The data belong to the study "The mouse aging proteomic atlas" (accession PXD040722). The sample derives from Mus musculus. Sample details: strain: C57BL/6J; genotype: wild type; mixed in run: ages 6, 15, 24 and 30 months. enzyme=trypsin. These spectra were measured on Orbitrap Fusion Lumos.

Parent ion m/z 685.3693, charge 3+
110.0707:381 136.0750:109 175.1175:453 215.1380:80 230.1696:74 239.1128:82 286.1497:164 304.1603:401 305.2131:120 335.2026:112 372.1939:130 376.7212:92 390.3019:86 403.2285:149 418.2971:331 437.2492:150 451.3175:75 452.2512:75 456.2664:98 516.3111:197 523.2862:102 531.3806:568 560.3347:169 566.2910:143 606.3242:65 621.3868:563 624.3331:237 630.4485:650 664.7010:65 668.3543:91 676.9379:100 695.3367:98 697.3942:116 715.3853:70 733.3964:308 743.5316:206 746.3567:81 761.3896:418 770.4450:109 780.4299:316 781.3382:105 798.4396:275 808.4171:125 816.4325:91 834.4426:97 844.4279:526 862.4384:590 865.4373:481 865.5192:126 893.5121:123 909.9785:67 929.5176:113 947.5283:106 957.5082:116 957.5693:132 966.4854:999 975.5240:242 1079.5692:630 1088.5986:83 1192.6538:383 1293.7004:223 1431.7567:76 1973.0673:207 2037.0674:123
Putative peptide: (tmtpro)-M(ox)ATHTLITGLEEYVR
How sure: almost certain
Chemical formula: C84[13C]7H149N21[15N]2O28S
Cleavages seen: 13 of 14
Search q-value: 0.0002
Species: Mus musculus
Precursor neutral mass: 2053.086 Da
Order not fixed by the main ion series: Y13-V14
Marked peaks:
* 110.07 = immonium H
* 136.08 = immonium Y
* 175.12 = y1+
* 215.14 = int TL
* 239.11 = int TH
* 305.21 = cleaved tag
* 372.19 = b4-H2O++
* 437.25 = y3+
* 452.25 = b1+
* 523.29 = b2+
* 560.33 = b3-CH4SO+
* 566.29 = y4+
* 606.32 = b3-H2O+
* 624.33 = b3+
* 695.34 = y5+
* 697.39 = b4-CH4SO+
* 733.40 = a4+
* 761.39 = b4+
* 798.44 = b5-CH4SO+
* 808.42 = y6+
* 834.44 = a5+
* 844.43 = b5-H2O+
* 862.44 = b5+
* 865.44 = y7+
* 947.53 = a6+
* 957.51 = b6-H2O+
* 966.49 = y8+
* 975.52 = b6+
* 1079.57 = y9+
* 1088.60 = b7+
* 1192.65 = y10+
* 1293.70 = y11+